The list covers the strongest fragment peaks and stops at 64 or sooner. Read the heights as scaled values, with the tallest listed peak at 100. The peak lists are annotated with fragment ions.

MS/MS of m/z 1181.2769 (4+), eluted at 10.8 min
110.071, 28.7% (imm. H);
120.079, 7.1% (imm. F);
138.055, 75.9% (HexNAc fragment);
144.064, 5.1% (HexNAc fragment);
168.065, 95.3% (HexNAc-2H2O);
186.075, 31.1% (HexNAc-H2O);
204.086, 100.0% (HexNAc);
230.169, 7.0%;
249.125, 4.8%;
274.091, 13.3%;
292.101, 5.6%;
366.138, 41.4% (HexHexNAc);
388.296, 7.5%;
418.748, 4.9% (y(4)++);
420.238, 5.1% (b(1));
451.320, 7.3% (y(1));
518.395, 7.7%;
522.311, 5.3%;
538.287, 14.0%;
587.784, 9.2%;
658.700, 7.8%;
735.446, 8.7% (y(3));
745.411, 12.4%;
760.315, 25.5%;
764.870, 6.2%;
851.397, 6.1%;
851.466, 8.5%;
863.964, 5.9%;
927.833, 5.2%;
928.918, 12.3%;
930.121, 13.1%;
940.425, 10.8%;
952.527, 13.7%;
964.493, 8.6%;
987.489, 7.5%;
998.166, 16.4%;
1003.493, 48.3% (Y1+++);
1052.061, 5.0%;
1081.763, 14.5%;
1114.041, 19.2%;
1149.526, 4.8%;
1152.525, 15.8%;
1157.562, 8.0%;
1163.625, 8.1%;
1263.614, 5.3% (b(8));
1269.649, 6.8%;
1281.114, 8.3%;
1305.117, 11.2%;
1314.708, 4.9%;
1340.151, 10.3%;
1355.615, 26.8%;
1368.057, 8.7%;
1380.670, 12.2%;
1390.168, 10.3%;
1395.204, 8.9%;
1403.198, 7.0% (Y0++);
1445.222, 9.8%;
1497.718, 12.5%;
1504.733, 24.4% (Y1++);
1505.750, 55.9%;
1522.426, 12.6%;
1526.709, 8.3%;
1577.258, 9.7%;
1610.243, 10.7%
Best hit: [TMTpro]-DQC[Carbamidomethyl]IVDDITYNVNDTFHK[TMTpro] plus an N-glycan near 1915 Da; its composition is open, taking the precursor as the M+2 isotope peak (90%)

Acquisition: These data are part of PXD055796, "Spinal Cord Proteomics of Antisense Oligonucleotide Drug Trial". The sample was sourced from Homo sapiens. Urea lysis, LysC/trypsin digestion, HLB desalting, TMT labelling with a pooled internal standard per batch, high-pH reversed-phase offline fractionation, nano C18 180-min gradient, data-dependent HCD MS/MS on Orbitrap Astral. Experimental condition: run type: fraction series; material: spinal cord tissue; extract: high-pH reversed-phase peptide fraction; fraction: 58. For digestion, trypsin was used. Mass spectrometer: Orbitrap Astral. Fragmentation method: HCD.